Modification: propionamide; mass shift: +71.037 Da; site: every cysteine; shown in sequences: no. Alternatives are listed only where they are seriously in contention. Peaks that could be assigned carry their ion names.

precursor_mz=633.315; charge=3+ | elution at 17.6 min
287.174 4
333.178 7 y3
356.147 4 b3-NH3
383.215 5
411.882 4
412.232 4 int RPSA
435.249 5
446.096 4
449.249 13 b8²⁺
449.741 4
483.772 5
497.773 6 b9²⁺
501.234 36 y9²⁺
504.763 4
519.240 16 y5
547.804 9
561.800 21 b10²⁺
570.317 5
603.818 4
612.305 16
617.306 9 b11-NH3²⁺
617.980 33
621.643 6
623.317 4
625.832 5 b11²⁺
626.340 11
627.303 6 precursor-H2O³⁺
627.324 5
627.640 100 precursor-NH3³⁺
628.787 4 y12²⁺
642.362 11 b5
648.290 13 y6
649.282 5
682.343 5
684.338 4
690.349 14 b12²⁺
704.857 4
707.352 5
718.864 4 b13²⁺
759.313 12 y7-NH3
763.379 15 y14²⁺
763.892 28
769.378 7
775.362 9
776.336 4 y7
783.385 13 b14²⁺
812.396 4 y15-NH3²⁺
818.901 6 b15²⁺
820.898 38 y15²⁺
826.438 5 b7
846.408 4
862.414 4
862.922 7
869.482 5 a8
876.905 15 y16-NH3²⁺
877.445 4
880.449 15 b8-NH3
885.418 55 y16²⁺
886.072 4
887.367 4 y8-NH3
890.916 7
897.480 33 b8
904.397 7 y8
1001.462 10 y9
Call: KEDLRPSAPQQEGEAS[+27.9949]K
Conf.: 90%
Other candidates: none in contention
Chemical formula: C78H128N24O31
Matched intensity: 70%
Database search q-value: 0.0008
Protein's organism: Homo sapiens

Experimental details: The sample originates from Homo sapiens. The sample: material: cerebral cortex; clinical group: chronic traumatic encephalopathy; extract: sarkosyl-insoluble fraction. The peptides result from digestion with trypsin. These spectra were measured on timsTOF Pro.